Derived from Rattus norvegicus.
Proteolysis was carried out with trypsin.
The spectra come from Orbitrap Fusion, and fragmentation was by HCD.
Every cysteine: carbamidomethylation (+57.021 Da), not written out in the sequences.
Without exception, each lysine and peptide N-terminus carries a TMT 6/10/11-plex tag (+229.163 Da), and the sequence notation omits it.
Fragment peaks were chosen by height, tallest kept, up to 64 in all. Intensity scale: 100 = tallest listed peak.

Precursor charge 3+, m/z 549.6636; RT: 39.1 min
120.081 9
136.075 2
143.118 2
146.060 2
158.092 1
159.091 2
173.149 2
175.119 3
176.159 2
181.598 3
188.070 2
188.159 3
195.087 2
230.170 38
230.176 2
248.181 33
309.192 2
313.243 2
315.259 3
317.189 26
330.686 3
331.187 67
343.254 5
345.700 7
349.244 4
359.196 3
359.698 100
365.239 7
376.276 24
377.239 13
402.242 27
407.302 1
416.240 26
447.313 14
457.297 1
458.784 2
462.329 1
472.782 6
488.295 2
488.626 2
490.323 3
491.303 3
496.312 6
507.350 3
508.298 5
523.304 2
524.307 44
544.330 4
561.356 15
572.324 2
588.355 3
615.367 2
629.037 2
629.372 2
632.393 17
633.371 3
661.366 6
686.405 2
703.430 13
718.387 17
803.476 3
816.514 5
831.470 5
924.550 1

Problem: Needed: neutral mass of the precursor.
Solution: The m/z less the proton mass (1.00728), all multiplied by 3, is 1645.969 Da.

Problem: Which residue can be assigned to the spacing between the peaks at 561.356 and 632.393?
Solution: Gap of 71.037 observed, consistent with residue mass 71.037 for alanine (A).

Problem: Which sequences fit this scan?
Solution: FFHGLLAANAK
Estimated confidence: confident, 99%

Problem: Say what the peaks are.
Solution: 120.081: immonium F; 195.087: int(HG); 230.170: cleaved tag; 331.187: b3++; 349.244: a1; 359.698: b4++; 376.276: y1; 377.239: b1; 416.240: b5++; 447.313: y2; 472.782: b6++; 496.312: a2; 508.298: b7++; 524.307: b2; 544.330: y3-NH3; 561.356: y3; 615.367: y4-NH3; 632.393: y4; 633.371: a3; 661.366: b3; 686.405: y5-NH3; 703.430: y5; 718.387: b4; 803.476: a5; 816.514: y6; 831.470: b5